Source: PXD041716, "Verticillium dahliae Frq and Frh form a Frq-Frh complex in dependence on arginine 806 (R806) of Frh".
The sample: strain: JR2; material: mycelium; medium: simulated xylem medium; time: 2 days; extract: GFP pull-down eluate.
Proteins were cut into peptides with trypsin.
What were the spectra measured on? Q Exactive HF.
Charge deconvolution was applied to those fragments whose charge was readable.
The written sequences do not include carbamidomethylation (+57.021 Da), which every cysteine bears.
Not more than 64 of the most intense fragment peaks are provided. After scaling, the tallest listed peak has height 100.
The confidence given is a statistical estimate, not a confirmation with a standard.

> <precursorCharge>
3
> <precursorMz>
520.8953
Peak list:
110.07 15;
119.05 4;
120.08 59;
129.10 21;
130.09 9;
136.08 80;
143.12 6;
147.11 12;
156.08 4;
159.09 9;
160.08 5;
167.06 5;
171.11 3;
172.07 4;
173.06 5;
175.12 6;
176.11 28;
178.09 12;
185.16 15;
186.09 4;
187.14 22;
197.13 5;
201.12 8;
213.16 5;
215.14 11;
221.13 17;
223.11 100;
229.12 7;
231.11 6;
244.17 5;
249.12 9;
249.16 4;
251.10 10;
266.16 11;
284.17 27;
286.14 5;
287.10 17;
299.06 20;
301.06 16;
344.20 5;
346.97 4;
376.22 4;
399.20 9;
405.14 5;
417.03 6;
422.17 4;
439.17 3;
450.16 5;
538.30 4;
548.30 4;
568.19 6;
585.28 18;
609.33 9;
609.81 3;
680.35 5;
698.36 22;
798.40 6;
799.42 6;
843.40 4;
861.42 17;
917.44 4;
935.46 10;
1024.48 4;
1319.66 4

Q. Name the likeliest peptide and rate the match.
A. SYDGNYYLWDHK
Chance of being right: 99%

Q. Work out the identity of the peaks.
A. 147.11 = y1, 284.17 = y2, 399.20 = y3, 585.28 = y4, 698.36 = y5, 861.42 = y6, 1024.48 = y7, 251.10 = b2, 129.10 = y1-H2O, 130.09 = y1-NH3, 266.16 = y2-H2O, 680.35 = y5-H2O, 405.14 = b4-H2O, 223.11 = a2, 172.07 = int GN, 173.06 = int DG, 287.10 = int DGN, 439.17 = int WDH, 450.16 = int YDGN, 110.07 = imm. H, 136.08 = imm. Y, 159.09 = imm. W

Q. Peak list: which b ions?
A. b2.